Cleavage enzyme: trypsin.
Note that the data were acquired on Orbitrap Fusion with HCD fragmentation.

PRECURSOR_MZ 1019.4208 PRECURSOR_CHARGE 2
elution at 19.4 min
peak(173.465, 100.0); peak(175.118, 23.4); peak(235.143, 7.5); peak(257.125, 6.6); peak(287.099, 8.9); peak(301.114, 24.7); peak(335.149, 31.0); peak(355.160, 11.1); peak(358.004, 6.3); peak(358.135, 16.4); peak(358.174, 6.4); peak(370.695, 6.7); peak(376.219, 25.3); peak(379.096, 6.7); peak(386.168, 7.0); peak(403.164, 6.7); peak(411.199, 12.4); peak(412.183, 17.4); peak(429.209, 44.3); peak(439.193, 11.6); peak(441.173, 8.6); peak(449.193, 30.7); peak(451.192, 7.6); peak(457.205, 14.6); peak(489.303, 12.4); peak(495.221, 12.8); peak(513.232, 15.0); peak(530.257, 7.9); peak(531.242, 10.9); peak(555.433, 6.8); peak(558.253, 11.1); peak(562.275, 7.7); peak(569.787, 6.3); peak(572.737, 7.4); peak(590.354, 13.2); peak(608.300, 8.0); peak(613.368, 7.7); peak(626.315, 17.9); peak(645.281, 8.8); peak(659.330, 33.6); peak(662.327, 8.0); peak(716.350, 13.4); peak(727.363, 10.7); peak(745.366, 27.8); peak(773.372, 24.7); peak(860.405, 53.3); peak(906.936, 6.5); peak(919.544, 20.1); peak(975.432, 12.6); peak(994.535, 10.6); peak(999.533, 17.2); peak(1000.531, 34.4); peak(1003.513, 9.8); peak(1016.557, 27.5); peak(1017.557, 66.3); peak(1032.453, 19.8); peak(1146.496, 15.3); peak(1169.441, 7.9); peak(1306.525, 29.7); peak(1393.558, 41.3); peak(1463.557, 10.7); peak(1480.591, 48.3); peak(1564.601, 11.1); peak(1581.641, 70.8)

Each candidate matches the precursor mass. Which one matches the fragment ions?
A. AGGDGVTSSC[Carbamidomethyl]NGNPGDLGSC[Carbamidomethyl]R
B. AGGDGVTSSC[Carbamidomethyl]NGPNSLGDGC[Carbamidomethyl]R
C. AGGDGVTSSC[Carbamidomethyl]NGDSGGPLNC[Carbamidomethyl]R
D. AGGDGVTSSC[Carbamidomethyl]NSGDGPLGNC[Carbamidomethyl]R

C

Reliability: very strong, 99%
Assigned peaks:
175.118,y1
287.099,int(NGD)
301.114,b4
335.149,y2
358.135,b5
429.209,a6
439.193,b6-H2O
449.193,y3
457.205,b6
530.257,a7
558.253,b7
562.275,y4
645.281,b8
659.330,y5
716.350,y6
773.372,y7
860.405,y8
975.432,y9
1032.453,y10
1146.496,y11
1306.525,y12
1393.558,y13
1463.557,y14-NH3
1480.591,y14
1564.601,y15-NH3
1581.641,y15